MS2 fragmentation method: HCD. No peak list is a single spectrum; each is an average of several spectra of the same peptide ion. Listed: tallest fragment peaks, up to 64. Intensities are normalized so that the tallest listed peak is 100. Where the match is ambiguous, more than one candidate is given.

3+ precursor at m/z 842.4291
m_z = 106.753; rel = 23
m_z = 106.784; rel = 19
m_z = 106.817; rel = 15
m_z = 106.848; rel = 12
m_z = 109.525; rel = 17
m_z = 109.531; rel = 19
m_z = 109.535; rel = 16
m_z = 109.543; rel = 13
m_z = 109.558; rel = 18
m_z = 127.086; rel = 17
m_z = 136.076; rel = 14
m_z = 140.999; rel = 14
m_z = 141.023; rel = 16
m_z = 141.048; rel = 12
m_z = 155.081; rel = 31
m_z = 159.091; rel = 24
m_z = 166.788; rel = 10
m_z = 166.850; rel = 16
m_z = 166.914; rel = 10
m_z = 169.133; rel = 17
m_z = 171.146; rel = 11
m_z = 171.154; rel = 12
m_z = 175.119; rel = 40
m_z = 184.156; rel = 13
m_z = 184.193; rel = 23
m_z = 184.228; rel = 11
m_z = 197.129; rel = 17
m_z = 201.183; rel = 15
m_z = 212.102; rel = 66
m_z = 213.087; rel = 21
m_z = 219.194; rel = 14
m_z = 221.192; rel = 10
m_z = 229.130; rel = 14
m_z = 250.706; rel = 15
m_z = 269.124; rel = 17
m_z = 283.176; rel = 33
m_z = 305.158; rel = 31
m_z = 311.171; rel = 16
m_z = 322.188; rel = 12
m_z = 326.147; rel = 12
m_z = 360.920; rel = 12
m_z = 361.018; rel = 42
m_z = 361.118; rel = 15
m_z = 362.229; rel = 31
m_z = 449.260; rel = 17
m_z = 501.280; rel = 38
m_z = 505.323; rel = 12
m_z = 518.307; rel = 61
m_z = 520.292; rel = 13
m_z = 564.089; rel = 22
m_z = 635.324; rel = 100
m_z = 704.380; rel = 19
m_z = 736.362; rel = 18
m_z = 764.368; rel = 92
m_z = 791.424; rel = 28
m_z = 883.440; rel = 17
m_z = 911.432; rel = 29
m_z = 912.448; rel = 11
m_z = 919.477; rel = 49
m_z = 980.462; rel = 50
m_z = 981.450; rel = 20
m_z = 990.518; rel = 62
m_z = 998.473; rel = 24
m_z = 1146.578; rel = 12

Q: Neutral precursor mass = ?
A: Evaluating 3 × (m/z − 1.00728) gives 2524.265 Da.

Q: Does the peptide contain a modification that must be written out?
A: Yes. Modification(s): an iTRAQ 8-plex tag on the N-terminus.

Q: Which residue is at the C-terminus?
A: R = arginine.

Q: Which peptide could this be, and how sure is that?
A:
1. (+304.21)-GSADEFSIGGPGGVAGASWPVFR, 99%

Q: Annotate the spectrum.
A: 127.086: internal GP-CO; 155.081: internal GP; 159.091: Imm-W; 169.133: internal PV-CO; 175.119: y1; 197.129: internal PV; 212.102: internal GGP; 269.124: internal GGPG; 305.158: y2-NH3; 311.171: internal PGGV; 322.188: y2; 362.229: b1; 449.260: b2; 501.280: y4-NH3; 518.307: y4; 520.292: b3; 635.324: b4; 704.380: y5; 764.368: b5; 791.424: y6; 883.440: a6; 911.432: b6; 912.448: b6 iso1; 919.477: y8; 980.462: b7-H2O; 981.450: b7-H2O iso1; 990.518: y9; 998.473: b7; 1146.578: y11

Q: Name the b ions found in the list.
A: b1, b2, b3, b4, b5, b6 and b7.

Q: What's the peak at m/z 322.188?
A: The ion y2 accounts for m/z 322.188: the last 2 residues (FR), charge 1+.

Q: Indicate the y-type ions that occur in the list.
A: y1, y2, y4, y5, y6, y8, y9 and y11.

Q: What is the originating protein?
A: Eukaryotic translation initiation factor 3 subunit B (TIF3B1, Q9C5Z1), residues 299 to 321.